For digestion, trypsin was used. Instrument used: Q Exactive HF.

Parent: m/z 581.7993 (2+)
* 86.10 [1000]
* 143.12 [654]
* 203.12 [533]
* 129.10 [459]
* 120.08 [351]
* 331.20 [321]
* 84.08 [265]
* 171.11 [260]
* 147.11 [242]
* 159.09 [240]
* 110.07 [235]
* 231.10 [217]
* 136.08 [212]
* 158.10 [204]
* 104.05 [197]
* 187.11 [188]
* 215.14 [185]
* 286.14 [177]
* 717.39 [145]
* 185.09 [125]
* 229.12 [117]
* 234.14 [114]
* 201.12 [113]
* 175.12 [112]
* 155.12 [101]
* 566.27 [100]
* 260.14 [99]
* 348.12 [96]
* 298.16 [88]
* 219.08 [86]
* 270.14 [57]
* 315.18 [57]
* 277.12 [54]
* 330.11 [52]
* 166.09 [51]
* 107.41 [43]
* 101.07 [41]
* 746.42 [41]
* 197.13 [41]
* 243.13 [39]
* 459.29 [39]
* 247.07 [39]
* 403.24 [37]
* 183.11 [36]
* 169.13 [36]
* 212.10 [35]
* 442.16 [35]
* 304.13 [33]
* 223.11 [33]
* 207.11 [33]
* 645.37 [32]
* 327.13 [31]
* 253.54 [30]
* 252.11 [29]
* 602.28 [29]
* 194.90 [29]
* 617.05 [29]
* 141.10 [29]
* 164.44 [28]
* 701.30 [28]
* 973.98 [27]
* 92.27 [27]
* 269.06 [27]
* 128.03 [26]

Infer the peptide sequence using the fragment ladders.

The precursor at m/z 581.7993, charge 2+, has a neutral mass of 1161.584 Da.

y-ion series, C-terminus onward, starting at 19.018 (water plus a proton):
y1 147.11: +128.09 = K
y2 234.14: +87.03 = S
y3 331.20: +97.06 = P
y4 459.29: +128.09 = K
y5 645.37: +186.08 = W
y6 746.42: +101.05 = T
Subtract the last y ion from the whole peptide (MH+): 416.17 = unidentified residues

b series read N-terminus first; origin at a proton (1.007):
b2 171.11: +170.10 = a gap (could be A + V, or G + L/I, in either order)
b3 286.14: +115.03 = D

Across the two ladders, b 286.14 to the complement of y 746.42: 131.04 = M

That gives (170.10 Da)DMTWKPSK; these steps do not settle the rest.

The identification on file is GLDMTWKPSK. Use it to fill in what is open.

GL accounts for the 170.10 gap (calc. 170.106).
Calculated mass 1161.585 Da; observed 1161.584 Da.

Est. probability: 99%
Assigned peaks: y_1 (147.11); y_2 (234.14); y_3 (331.20); y_4 (459.29); y_5 (645.37); y_6 (746.42); b_2 (171.11); b_3 (286.14); y_1-H2O (129.10); a_2 (143.12); internal DMT-H2O (330.11); internal DMT (348.12); immonium K-NH3 (84.08); immonium L/I (86.10); immonium M (104.05); immonium W (159.09)